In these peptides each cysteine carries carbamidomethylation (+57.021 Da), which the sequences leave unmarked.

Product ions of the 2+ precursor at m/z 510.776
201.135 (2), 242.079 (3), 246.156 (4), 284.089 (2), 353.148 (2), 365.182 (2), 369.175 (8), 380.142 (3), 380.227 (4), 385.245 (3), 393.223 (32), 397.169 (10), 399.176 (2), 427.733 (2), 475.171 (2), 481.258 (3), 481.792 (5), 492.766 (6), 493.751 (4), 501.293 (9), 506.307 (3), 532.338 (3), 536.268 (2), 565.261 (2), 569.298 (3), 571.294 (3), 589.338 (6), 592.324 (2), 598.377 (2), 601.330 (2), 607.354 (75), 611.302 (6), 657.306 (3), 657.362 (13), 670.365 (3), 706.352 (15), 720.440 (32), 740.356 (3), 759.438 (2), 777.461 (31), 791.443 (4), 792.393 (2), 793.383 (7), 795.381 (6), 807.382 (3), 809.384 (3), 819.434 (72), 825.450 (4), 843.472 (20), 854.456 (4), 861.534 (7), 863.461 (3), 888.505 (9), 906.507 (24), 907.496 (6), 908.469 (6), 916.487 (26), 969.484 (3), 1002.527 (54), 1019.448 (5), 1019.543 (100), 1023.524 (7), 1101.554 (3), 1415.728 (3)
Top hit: NEGLK(hib)FAR
Match probability: 90%
Also possible: none
Elemental formula: C45H73N13O14; Calculated monoisotopic mass: 1019.5400 Da; Taxon: Mus musculus; Measured neutral mass: 1019.537 Da; Order taken from the database: A7-R8
Fragment annotation: y4+ = 607.354; y3+ = 393.223; y5+ = 720.440; y6+ = 777.461; y7+ = 906.507; b4-NH3+ = 397.169; b5-NH3+ = 611.302; y2+ = 246.156; internal GLK(hib) = 385.245; b3-NH3+ = 284.089

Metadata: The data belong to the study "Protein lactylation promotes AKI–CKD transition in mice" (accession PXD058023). The sample analysed here came from Mus musculus. Experimental condition: material: kidney. Proteins were cut into peptides with trypsin. Measurements were performed with timsTOF Pro as the instrument. Processing: isotope clusters collapsed and converted to charge 1; other peaks left as measured.